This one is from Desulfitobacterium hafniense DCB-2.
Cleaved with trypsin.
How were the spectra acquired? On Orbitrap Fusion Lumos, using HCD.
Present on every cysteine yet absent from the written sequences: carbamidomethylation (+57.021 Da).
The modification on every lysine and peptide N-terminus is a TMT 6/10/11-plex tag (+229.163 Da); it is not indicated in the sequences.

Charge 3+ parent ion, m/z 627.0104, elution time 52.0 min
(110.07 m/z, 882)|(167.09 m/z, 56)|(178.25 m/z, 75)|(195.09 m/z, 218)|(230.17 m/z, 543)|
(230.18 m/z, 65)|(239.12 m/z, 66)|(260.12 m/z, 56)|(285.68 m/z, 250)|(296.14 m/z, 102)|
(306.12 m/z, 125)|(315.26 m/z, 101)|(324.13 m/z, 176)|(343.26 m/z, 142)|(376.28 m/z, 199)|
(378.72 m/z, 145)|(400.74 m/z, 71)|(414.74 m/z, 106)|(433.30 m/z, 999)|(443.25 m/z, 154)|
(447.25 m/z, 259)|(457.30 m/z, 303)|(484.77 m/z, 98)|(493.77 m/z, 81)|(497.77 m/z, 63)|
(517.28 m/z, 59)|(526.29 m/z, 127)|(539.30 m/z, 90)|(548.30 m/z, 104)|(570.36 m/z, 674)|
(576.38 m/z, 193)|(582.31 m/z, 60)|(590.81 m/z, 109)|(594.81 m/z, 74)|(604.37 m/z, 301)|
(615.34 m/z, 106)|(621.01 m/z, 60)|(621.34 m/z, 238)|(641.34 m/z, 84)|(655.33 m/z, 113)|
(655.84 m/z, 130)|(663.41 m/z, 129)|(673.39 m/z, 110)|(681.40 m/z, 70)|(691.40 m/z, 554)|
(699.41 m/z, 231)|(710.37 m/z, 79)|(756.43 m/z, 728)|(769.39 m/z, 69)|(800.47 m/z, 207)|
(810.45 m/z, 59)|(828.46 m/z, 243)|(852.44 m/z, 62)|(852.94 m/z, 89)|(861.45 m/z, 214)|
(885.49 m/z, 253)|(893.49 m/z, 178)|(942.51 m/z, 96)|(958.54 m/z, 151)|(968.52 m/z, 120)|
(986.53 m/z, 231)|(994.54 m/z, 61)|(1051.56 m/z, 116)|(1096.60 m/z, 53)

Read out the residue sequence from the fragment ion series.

The neutral mass calculated from the precursor m/z 627.0104 and charge 3+ is 1878.009 Da.

The y series goes from the C-terminus, and its starting value is water plus a proton (19.018):
y1 376.28: +357.26 = K(+229.16)
y2 433.30: +57.02 = G
y3 570.36: +137.06 = H
y4 699.41: +129.05 = E
y5 756.43: +57.02 = G
y6 893.49: +137.06 = H
y7 994.54: +101.05 = T
y8 1051.56: +57.02 = G
What remains between the final y ion and the whole peptide (MH+)? 827.46 = a stretch that the mass alone does not identify

Reading from the N-terminal end, the b series starts at a proton (1.007):
b1 343.26: +342.25 = L/I with the terminal +229.16
b2 457.30: +114.04 = N
b3 604.37: +147.07 = F
b4 691.40: +87.03 = S
b5 828.46: +137.06 = H
b6 885.49: +57.03 = G
b7 986.53: +101.04 = T

The match is the peptide LNFSHGTHGEHGK. Its calculated mass is 1877.990 Da. These steps cannot tell L from I.

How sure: 0.99
Fragment matches: 376.28 -> y(1), 433.30 -> y(2), 570.36 -> y(3), 285.68 -> y(3)++, 699.41 -> y(4), 756.43 -> y(5), 378.72 -> y(5)++, 893.49 -> y(6), 447.25 -> y(6)++, 994.54 -> y(7), 497.77 -> y(7)++, 1051.56 -> y(8), 526.29 -> y(8)++, 594.81 -> y(9)++, 343.26 -> b(1), 457.30 -> b(2), 604.37 -> b(3), 691.40 -> b(4), 828.46 -> b(5), 414.74 -> b(5)++, 885.49 -> b(6), 443.25 -> b(6)++, 986.53 -> b(7), 493.77 -> b(7)++, 590.81 -> b(9)++, 655.33 -> b(10)++, 681.40 -> y(4)-H2O, 517.28 -> y(8)-H2O++, 673.39 -> b(4)-H2O, 810.45 -> b(5)-H2O, 968.52 -> b(7)-H2O, 484.77 -> b(7)-H2O++, 315.26 -> a(1), 576.38 -> a(3), 663.41 -> a(4), 800.47 -> a(5), 958.54 -> a(7), 621.01 -> p-H2O+++, 167.09 -> internal-HG-CO, 195.09 -> internal-HG, 239.12 -> internal-TH, 296.14 -> internal-HGT, 306.12 -> internal-HGE-H2O, 324.13 -> internal-HGE, 110.07 -> Imm-H, 230.17 -> cleaved tag, 655.84 -> b(10)++ iso1